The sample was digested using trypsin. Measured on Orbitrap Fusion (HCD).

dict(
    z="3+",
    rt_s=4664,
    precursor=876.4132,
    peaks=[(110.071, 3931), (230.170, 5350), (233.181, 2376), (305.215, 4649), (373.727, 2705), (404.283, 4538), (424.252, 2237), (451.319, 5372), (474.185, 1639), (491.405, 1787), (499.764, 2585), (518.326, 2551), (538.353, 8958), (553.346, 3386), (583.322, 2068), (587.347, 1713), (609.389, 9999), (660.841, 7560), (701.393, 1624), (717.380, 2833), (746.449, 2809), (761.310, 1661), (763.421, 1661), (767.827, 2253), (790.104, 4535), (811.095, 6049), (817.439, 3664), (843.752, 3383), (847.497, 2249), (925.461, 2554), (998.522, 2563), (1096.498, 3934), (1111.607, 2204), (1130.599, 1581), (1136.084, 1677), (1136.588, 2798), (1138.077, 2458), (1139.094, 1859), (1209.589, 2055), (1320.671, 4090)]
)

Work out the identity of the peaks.
451.319	y(1) +K(tmtpro)
538.353	y(2) +S
609.389	y(3) +A
746.449	y(4) +H
373.727	y(4)^2
847.497	y(5) +T
424.252	y(5)^2
1136.588	y(8) +SSD
1320.671	y(10) +PS
660.841	y(10)^2
717.380	y(11)^2 +L
404.283	b(1) +(tmtpro)-V
518.326	b(2) +N
587.347	b(3)-98
701.393	b(4)-98
1096.498	b(7)-98
1209.589	b(8)-98
843.752	p-98^3
474.185	int(PSSSD)
110.071	imm H
305.215	tag ion

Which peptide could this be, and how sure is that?
- (tmtpro)-VNS(ph)NS(ph)LDLPSSSDTHASK(tmtpro) [0.99]